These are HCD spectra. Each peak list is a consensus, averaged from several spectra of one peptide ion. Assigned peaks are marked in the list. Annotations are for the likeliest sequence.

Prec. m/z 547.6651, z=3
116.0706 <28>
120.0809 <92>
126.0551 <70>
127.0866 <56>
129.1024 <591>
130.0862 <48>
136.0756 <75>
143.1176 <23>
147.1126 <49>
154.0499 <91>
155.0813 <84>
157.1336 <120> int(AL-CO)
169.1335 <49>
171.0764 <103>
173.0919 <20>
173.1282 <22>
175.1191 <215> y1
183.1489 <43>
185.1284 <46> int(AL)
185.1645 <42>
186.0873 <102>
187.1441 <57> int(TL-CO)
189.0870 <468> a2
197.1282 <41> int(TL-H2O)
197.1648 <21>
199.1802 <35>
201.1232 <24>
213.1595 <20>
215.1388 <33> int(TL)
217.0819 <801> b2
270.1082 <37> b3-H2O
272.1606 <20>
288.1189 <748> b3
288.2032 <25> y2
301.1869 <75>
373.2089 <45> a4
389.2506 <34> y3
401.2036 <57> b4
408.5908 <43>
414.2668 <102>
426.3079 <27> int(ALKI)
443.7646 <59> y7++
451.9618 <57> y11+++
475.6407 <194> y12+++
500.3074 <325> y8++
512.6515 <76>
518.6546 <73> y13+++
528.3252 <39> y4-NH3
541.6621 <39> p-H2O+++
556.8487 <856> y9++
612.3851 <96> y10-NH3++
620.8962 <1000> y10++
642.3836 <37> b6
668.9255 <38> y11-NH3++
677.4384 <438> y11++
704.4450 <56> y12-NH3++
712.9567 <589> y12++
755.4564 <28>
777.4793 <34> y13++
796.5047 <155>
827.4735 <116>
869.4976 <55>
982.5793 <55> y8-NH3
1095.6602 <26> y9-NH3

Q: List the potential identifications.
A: SEALKILNNIRTLR
Match confidence: high
Competing matches: none